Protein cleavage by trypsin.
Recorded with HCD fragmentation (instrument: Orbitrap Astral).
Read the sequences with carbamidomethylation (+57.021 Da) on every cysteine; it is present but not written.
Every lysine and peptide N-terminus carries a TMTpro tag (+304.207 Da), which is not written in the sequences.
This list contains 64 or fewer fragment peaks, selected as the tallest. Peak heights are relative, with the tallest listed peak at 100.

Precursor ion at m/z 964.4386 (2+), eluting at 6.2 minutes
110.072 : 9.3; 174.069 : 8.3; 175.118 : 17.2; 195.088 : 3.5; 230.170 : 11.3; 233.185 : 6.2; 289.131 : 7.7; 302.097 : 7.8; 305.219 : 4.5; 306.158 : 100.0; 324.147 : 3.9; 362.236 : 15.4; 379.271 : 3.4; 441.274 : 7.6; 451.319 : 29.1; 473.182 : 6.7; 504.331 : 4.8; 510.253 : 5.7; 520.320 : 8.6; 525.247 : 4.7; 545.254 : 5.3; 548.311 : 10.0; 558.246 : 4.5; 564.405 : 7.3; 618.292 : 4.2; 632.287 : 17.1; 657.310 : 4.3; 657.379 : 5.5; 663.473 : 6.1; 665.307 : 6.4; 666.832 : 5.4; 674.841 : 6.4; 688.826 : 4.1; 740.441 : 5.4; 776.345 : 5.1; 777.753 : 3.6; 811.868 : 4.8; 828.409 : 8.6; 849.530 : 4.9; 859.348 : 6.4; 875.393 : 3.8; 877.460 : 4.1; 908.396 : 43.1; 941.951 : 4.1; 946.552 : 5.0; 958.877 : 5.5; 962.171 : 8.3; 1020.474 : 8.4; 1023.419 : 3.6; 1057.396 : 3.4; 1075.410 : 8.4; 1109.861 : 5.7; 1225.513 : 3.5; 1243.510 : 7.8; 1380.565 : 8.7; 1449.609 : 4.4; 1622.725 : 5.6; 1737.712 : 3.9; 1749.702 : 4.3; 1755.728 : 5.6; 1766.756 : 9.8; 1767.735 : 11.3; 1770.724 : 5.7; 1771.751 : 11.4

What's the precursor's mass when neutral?
From (m/z − 1.00728) × 2 we get 1926.863 Da.

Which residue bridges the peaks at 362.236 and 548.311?
The two peaks differ by 186.075; this matches tryptophan (W), residue mass 186.079.

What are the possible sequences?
{"GWHGYDNELMDMR": "almost certain"}

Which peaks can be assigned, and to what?
110.07 imm. H
175.12 y1
195.09 internal HG
289.13 y2-NH3
306.16 y2
362.24 b1
520.32 a2
548.31 b2
632.29 b8(2+)
657.38 a3
665.31 y5
688.83 b9(2+)
776.35 y6-H2O
811.87 b11(2+)
908.40 y7
1020.47 b6
1023.42 y8
1225.51 y10-H2O
1243.51 y10
1380.57 y11
1622.73 b11